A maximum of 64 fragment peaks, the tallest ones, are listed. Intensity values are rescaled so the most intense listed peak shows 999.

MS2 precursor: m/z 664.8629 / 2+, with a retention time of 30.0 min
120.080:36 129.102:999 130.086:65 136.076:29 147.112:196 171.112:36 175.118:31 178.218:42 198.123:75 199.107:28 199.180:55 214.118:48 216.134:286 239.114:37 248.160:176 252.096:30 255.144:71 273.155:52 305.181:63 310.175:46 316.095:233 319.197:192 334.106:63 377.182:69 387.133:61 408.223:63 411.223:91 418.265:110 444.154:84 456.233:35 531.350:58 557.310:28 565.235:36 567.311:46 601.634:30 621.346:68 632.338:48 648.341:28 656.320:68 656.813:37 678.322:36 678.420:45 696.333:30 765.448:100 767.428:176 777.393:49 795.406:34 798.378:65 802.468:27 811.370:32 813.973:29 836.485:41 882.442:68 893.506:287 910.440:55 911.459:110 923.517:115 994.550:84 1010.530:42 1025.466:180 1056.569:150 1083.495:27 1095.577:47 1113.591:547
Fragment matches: 147.112 is y1, 248.160 is y2, 319.197 is y3, 418.265 is y4, 531.350 is y5, 678.420 is y6, 765.448 is y7, 836.485 is y8, 893.506 is y9, 1056.569 is y10, 1113.591 is y11, 621.346 is y12++, 216.134 is b2, 273.155 is b3, 798.378 is b8, 911.459 is b9, 456.233 is b9++, 1010.530 is b10, 129.102 is y1-H2O, 130.086 is y1-NH3, 1095.577 is y11-H2O, 198.123 is b2-H2O, 199.107 is b2-NH3, 255.144 is b3-H2O, 171.112 is int. VA, 120.080 is F immonium, 136.076 is Y immonium
Peptide call: SKGYGASFLVATK
How sure: near certain
Calculated mass: 1327.7136 Da; Protein: N-acetylmuramoyl-L-alanine amidase (Fjoh_4585, A5FB32); Residues: 349-361; Taxon: Flavobacterium johnsoniae; Order not shown by the fragments: none

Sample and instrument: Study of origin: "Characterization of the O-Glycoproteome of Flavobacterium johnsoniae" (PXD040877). Derived from Flavobacterium johnsoniae UW101. Experimental condition: strain: UW101; extract: SDS-PAGE gel bands, trypsin digest. The sample was digested using trypsin. Recorded on Orbitrap Fusion Lumos.